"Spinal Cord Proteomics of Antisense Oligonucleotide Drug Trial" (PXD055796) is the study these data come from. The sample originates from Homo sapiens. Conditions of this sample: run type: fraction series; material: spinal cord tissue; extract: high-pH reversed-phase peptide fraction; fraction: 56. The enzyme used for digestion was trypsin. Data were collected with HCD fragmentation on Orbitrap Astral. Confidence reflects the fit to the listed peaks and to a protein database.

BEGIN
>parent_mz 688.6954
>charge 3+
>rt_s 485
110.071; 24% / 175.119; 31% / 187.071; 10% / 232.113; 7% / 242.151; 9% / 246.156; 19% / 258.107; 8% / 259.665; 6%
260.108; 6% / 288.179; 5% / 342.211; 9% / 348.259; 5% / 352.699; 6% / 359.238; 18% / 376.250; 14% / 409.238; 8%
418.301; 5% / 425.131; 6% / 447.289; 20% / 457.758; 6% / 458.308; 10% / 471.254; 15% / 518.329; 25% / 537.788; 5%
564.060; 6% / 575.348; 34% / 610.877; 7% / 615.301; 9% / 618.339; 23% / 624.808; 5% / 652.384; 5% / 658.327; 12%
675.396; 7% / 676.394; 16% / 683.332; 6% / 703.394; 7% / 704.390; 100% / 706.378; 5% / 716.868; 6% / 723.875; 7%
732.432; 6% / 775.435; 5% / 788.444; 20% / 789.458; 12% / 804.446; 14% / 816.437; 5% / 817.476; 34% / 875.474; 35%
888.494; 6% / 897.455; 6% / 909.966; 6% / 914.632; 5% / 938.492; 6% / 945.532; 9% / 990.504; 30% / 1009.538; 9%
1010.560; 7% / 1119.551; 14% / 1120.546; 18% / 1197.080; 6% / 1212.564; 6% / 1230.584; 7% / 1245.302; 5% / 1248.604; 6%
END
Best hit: [TMTpro]-AAAGELQEDSGLC[Carbamidomethyl]VLAR (confidence 99%)
Formula: C80[13C]7H147N23[15N]2O30S
Theoretical neutral mass: 2063.0642 Da
Precursor error: +0.1 ppm
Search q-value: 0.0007
Source protein: EF-hand domain-containing protein D2 (EFHD2, Q96C19)
Position in protein: 160-176
Protein's organism: Homo sapiens
Precursor neutral mass: 2063.064 Da
Peak assignments: {"y1": 175.119, "y2": 246.156, "y3": 359.238, "y4": 458.308, "y5": 618.339, "y7": 788.444, "y8": 875.474, "y9": 990.504, "y10": 1119.551, "b1": 376.250, "b2": 447.289, "b3": 518.329, "b4": 575.348, "b5": 704.390, "b6": 817.476, "b7": 945.532, "y3-NH3": 342.211, "y11-NH3": 1230.584, "y11-H2O²⁺": 615.301, "a1": 348.259, "a5": 676.394, "int. GE": 187.071, "int. C[Carbamidomethyl]V-CO": 232.113, "int. LQ": 242.151, "int. QE": 258.107, "int. C[Carbamidomethyl]V": 260.108, "y10 M+1": 1120.546}